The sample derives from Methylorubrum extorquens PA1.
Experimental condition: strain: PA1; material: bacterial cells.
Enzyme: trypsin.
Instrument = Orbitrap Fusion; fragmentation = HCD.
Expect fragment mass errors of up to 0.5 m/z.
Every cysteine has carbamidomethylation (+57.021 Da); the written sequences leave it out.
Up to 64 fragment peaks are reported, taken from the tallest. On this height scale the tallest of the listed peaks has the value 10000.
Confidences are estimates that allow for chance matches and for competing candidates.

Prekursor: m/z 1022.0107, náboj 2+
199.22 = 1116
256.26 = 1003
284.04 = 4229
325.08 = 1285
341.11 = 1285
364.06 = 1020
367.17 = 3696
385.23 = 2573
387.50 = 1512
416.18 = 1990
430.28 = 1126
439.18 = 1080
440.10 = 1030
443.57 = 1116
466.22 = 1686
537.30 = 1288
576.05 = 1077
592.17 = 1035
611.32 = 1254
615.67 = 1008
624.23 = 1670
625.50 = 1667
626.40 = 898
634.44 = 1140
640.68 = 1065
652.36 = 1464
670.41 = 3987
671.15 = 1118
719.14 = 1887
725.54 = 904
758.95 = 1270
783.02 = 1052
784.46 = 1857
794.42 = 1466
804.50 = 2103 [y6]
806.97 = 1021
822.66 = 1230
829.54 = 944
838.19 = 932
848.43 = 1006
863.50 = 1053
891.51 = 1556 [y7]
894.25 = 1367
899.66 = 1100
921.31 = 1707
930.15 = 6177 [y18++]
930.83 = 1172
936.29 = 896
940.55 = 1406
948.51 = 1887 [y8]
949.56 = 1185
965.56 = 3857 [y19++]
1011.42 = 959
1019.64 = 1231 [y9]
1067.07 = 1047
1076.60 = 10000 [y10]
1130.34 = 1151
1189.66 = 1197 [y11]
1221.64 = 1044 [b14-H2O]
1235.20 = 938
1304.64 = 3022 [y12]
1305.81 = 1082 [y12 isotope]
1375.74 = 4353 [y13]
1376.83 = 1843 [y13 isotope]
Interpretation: IAPGETVADIGAGSGYYVFR (99%)
Mods: none | Calculated mass: 2042.0109 Da | Precursor error: -2.0 ppm | Explained intensity: 35% | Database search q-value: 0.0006 | Observed mass: 2042.007 Da | Order not fixed by the main ion series: P3-V7, G15-R20